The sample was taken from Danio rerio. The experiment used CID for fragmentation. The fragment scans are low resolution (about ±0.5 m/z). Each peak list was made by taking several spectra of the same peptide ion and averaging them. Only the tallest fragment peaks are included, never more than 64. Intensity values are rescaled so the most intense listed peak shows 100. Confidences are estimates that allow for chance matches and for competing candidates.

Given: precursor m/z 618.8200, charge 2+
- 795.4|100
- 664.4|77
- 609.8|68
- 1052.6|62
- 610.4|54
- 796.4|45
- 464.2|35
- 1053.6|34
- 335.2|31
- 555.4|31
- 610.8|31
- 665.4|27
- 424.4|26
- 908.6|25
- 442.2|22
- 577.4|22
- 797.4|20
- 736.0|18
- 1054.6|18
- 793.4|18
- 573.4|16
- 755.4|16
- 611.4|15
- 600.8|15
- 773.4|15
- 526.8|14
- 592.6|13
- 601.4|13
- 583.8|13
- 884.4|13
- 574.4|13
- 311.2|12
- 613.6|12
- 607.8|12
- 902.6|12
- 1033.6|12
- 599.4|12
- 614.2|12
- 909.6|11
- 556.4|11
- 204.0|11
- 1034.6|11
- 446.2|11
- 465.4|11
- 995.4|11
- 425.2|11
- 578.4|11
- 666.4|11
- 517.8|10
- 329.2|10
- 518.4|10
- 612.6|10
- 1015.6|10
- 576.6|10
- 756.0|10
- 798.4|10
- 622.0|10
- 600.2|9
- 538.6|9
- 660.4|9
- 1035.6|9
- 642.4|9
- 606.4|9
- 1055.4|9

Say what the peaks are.
204.0 y(2) +GK | 335.2 y(3) +M | 464.2 y(4) +E | 577.4 y(5) +L | 664.4 y(6) +S | 795.4 y(7) +M | 908.6 y(8) +L | 995.4 y(9) +S | 1052.6 y(10) +G | 526.8 y(10)^2 | 329.2 b(4) | 442.2 b(5) +L | 573.4 b(6) +M | 660.4 b(7) +S | 773.4 b(8) +L | 902.6 b(9) +E | 1033.6 b(10) +M | 311.2 b(4)-H2O | 424.4 b(5)-H2O | 555.4 b(6)-H2O | 642.4 b(7)-H2O | 755.4 b(8)-H2O | 884.4 b(9)-H2O | 1015.6 b(10)-H2O | 609.8 prec-H2O^2 | 465.4 y(4) iso1 | 556.4 b(6)-H2O iso1 | 578.4 y(5) iso1 | 665.4 y(6) iso1 | 796.4 y(7) iso1 | 909.6 y(8) iso1 | 1053.6 y(10) iso1

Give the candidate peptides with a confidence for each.
ALGSLMSLEMGK
Chance of being right: 99%

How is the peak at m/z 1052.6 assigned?
Assignment for m/z 1052.6: y(10), i.e. the last 10 residues (GSLMSLEMGK), charge 1+.